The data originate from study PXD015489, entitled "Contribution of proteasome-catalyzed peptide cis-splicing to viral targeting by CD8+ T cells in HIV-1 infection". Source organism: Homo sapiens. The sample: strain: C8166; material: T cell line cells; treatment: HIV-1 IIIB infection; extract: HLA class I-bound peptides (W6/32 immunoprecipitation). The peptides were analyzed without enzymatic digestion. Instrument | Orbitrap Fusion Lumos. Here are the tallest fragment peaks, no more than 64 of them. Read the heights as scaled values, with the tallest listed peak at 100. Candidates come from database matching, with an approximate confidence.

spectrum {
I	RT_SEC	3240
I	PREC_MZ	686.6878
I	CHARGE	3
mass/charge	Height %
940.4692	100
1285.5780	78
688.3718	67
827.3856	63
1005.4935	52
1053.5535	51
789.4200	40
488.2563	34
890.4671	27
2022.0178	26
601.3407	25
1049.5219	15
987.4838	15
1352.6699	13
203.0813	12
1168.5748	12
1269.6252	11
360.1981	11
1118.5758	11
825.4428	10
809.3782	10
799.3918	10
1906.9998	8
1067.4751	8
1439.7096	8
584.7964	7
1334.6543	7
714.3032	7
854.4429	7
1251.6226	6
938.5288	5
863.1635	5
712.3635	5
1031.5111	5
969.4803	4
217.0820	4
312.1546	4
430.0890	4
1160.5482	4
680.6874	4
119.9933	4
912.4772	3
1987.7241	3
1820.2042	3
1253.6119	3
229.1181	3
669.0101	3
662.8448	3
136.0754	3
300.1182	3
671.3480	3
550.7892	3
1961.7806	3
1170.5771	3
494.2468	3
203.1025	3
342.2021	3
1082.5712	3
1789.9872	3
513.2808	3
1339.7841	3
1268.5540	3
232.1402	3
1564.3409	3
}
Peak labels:
m/z 232.1402: y2
m/z 360.1981: y3
m/z 488.2563: y4
m/z 601.3407: y5
m/z 688.3718: y6
m/z 789.4200: y7
m/z 890.4671: y8
m/z 1005.4935: y9
m/z 1118.5758: y10
m/z 714.3032: b6
m/z 827.3856: b7
m/z 940.4692: b8
m/z 1053.5535: b9
m/z 1168.5748: b10
m/z 584.7964: b10^2
m/z 1269.6252: b11
m/z 671.3480: y6-17
m/z 987.4838: y9-18
m/z 494.2468: y9-18^2
m/z 550.7892: y10-18^2
m/z 809.3782: b7-18
m/z 1251.6226: b11-18
m/z 1352.6699: b12-18
m/z 1439.7096: b13-18
m/z 799.3918: a7
m/z 912.4772: a8
m/z 680.6874: p-18^3
m/z 203.1025: internal TT
m/z 217.0820: internal ES
m/z 229.1181: internal LD
m/z 342.2021: internal LLD
m/z 712.3635: internal PERESL
First choice: DPERESLLLDTTSLQQRG
Confidence in the match: 99%
Calculated mass: 2057.0389 Da | Bonds covered: 11 of 17 | Protein match: Calsyntenin-3 (CLSTN3, Q9BQT9) | Position in protein: 718-735 | Taxon: Homo sapiens